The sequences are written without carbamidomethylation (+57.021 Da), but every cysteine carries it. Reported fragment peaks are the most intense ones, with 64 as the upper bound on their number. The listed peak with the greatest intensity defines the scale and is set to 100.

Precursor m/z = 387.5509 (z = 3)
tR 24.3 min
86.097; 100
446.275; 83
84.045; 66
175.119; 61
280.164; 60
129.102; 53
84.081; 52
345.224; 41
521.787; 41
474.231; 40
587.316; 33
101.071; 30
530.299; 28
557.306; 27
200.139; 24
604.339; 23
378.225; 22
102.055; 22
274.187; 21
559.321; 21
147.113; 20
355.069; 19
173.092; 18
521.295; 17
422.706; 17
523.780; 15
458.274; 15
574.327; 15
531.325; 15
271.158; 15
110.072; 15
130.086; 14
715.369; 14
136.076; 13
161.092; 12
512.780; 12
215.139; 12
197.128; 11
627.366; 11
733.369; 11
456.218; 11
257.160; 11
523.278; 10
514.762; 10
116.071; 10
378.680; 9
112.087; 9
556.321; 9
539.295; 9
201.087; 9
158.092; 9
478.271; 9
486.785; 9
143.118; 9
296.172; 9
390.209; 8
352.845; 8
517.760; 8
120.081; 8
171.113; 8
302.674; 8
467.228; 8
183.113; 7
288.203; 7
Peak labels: 175.119 is y1 +R | 274.187 is y2 +V | 345.224 is y3 +A | 446.275 is y4 +T | 574.327 is y5 +Q | 486.785 is y8²⁺ +REI | 530.299 is y9²⁺ +S | 474.231 is b4 | 587.316 is b5 +I | 715.369 is b6 +Q | 158.092 is y1-NH3 | 257.160 is y2-NH3 | 556.321 is y5-H2O | 557.306 is y5-NH3 | 478.271 is y8-NH3²⁺ | 521.295 is y9-H2O²⁺ | 521.787 is y9-NH3²⁺ | 456.218 is b4-H2O | 161.092 is a2 | 559.321 is a5 | 143.118 is int. AV-CO | 171.113 is int. AV | 173.092 is int. TA | 84.045 is immonium E-H2O | 86.097 is immonium L/I | 101.071 is immonium Q | 102.055 is immonium E | 112.087 is immonium R-NH3
Candidates, best first:
#1 TSREIQTAVR (99%)
Chemical formula: C47H85N17O17; Error: -0.1 ppm; Matched intensity: 57%; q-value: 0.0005; Cleavage: one end was not made by the enzyme; Stretches of unproven order: R3-E4

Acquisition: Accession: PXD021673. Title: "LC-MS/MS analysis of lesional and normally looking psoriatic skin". Species sampled: Homo sapiens. Protein cleavage by trypsin. For these measurements the instrument was Q Exactive and fragmentation was done by HCD.